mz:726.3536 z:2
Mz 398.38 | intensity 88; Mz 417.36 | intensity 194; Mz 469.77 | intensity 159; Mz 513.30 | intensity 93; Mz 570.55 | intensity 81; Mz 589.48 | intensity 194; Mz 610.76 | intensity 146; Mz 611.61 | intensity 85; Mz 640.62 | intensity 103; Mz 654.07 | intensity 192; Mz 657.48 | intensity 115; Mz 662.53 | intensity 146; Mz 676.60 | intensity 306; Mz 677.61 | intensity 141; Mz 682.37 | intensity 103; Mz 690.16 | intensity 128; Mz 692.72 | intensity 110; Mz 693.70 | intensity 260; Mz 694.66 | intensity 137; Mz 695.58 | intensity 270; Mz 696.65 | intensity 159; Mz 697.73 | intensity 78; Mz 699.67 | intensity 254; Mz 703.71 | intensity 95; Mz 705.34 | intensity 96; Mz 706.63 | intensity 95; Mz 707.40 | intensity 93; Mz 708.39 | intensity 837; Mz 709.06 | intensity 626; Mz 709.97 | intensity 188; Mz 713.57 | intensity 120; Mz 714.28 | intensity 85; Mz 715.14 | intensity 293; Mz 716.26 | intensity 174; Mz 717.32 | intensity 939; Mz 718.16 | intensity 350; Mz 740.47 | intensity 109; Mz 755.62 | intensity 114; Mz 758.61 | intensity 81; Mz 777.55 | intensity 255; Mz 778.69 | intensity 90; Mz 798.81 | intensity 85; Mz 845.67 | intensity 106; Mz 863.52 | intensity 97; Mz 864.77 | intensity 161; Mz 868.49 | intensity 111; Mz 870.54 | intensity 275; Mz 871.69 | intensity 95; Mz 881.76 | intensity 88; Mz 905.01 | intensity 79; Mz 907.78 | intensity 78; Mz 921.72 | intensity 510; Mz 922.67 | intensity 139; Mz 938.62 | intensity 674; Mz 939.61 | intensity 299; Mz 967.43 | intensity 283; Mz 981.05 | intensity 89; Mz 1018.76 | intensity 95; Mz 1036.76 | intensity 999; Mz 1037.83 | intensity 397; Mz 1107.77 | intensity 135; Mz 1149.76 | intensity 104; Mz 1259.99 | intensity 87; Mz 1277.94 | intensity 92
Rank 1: GGTSIDGSTSTAEIR
Conf.: 0.99
Modified residues: none
Chemical formula: C57H98N18O26
Theoretical neutral mass: 1450.6900 Da
Mass error: +1.8 ppm
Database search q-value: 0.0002
Assigned peaks:
| m/z | ion |
|---|---|
| 417.36 | y3 |
| 589.48 | y5 |
| 676.60 | y6 |
| 777.55 | y7 |
| 864.77 | y8 |
| 921.72 | y9 |
| 1036.76 | y10 |
| 1149.76 | y11 |
| 863.52 | b10 |
| 1277.94 | b14 |
| 398.38 | b5-H2O |
| 513.30 | b6-H2O |
| 570.55 | b7-H2O |
| 657.48 | b8-H2O |
| 758.61 | b9-H2O |
| 845.67 | b10-H2O |
| 717.32 | precursor-H2O++ |
| 677.61 | y6 isotope |
| 778.69 | y7 isotope |
| 922.67 | y9 isotope |
| 1037.83 | y10 isotope |

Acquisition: Material from Selaginella moellendorffii was analysed. The sample: run type: fraction series; material: green tissue; extract: native protein extract, size exclusion chromatography; fraction: SEC fraction 20. Digestion: trypsin. What were the spectra measured on? Orbitrap Fusion Lumos. Fragment masses are of low resolution, good to about 0.5 m/z.